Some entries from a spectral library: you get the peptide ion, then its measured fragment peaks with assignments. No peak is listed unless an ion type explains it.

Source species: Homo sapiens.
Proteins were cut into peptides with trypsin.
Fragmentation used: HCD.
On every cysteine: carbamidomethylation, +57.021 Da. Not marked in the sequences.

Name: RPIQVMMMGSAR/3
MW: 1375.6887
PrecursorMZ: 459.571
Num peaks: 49
112.087 3 imm. R-NH3
157.109 3 y(1)-H2O
158.093 7 y(1)-NH3
159.077 1 int. SA
175.119 20 y(1)
189.070 1 int. MG
200.140 14 int. QV-CO
203.122 2 int. VM-CO
228.135 11 int. QV
231.116 1 int. VM
235.094 11 int. MM-CO
237.135 1 b(2)-NH3
242.150 2 int. IQ
246.156 5 y(2)
248.156 2 b(4)^2
254.162 12 b(2)
258.090 1 int. MGS-H2O
263.089 6 int. MM
276.102 2 int. MGS
316.162 4 y(3)-NH3
320.109 2 int. MMG
333.189 7 y(3)
339.204 2 int. PIQ
339.251 2 a(3)
349.235 2 b(3)-H2O
367.246 22 b(3)
372.200 4 y(4)-H2O
373.183 9 y(4)-NH3
390.210 94 y(4)
467.310 7 a(4)
478.280 1 b(4)-NH3
495.305 69 b(4)
503.239 2 y(5)-H2O
504.225 6 y(5)-NH3
521.251 94 y(5)
566.378 53 a(5)
577.352 2 b(5)-NH3
594.373 100 b(5)
634.282 2 y(6)-H2O
635.264 4 y(6)-NH3
652.292 100 y(6)
697.419 21 a(6)
708.386 3 b(6)-NH3
725.414 54 b(6)
783.332 25 y(7)
828.459 16 a(7)
839.430 1 b(7)-NH3
856.455 22 b(7)
882.400 7 y(8)
Confidence: very high

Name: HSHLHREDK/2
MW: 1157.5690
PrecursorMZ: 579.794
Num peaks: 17
110.072 100 imm. H
112.088 17 imm. R-NH3
129.103 49 y(1)-H2O
147.113 16 y(1)
225.099 80 b(2)
262.140 9 y(2)
467.745 17 y(7)^2
497.733 11 b(8)-H2O^2
506.737 29 b(8)^2
507.238 32 b(8)^2 iso1
511.263 50 y(8)^2
547.282 12 y(4)
570.786 45 p-H2O^2
571.286 48 p-NH3^2
684.343 14 y(5)
797.426 15 y(6)
934.483 45 y(7)
Confidence: very high

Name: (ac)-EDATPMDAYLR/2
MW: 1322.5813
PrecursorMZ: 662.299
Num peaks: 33
102.055 8 imm. E
104.053 2 imm. M
136.076 14 imm. Y
144.065 4 a(1)
145.097 4 int. AT-CO
159.077 2 int. DA-CO
173.092 7 int. AT
175.119 8 y(1)
187.071 2 int. DA
207.113 5 int. AY-CO
235.108 5 int. AY
259.092 5 a(2)
269.077 17 b(2)-H2O
287.087 30 b(2)
288.119 2 int. DAT
330.129 5 a(3)
340.114 11 b(3)-H2O
344.127 3 int. PMD
358.124 30 b(3)
415.165 2 int. PMDA
431.177 2 a(4)
433.216 17 y(7)^2
441.162 5 b(4)-H2O
451.267 2 y(3)
459.172 7 b(4)
474.737 2 y(8)-H2O^2
483.741 2 y(8)^2
522.305 13 y(4)
637.331 8 y(5)
768.369 8 y(6)
865.423 100 y(7)
966.471 13 y(8)
1037.510 6 y(9)
Confidence: very high

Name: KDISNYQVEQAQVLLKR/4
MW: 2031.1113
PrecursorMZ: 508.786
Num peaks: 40
101.071 17 imm. Q
102.055 18 imm. E
136.075 100 imm. Y
173.128 4 int. IS-CO
175.119 25 y(1)
183.112 8 int. IS-H2O
185.164 6 int. VL-CO
200.102 3 int. QA
200.139 6 y(3)-NH3^2
201.123 11 int. IS
213.158 2 int. VL
228.134 6 int. QV
229.117 3 int. DI
240.096 8 int. EQ-H2O
244.129 3 b(2)
258.107 3 int. EQ
303.213 7 y(2)
328.162 2 int. QAQ
357.174 2 int. QVE
357.211 7 b(3)
414.275 6 y(7)^2
416.295 8 y(3)
444.242 2 b(4)
469.797 12 y(8)-NH3^2
478.304 7 y(8)^2
529.382 14 y(4)
533.823 16 y(9)-H2O^2
541.263 18 b(5)-NH3
542.828 16 y(9)^2
558.288 19 b(5)
592.362 17 y(10)^2
628.445 13 y(5)
647.875 14 y(11)-NH3^2
704.328 3 b(6)-NH3
721.352 11 b(6)
756.502 12 y(6)
827.545 15 y(7)
832.375 3 b(7)-NH3
849.407 6 b(7)
955.604 4 y(8)
Confidence: very high